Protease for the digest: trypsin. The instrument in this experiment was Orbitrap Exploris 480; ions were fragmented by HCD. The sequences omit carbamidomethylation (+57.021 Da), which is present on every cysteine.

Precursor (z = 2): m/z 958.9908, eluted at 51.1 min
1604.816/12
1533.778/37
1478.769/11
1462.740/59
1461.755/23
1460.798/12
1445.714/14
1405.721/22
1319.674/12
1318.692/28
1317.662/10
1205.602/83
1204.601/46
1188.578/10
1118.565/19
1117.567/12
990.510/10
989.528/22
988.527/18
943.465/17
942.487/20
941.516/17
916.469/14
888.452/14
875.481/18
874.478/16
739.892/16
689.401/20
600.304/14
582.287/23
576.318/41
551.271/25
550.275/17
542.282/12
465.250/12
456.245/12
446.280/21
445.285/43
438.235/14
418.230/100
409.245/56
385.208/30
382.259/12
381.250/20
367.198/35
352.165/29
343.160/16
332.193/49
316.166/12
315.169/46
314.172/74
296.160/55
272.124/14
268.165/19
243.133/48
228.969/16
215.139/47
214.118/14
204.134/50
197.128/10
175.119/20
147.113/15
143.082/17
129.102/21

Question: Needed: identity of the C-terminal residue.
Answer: K, lysine.

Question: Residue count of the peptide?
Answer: The peptide has 19 residues.

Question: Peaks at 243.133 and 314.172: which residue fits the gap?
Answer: The interval measures 71.039 and matches alanine (A), residue mass 71.037.

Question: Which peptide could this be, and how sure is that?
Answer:
#1 ELAAAGSISENGQLMIQGK [firm]

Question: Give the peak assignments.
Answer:
129.10: y1-H2O
143.08: AA internal
147.11: y1
204.13: y2
214.12: AAA internal
215.14: a2
243.13: b2
296.16: b3-H2O
314.17: b3
315.17: y3-NH3
332.19: y3
367.20: b4-H2O
385.21: b4
438.24: b5-H2O
456.25: b5
550.28: y10-H2O^2
576.32: y5
582.29: b7-H2O
600.30: b7
689.40: y6
874.48: y8
988.53: y9
989.53: y9+i
1117.57: y10
1204.60: y11
1461.76: y14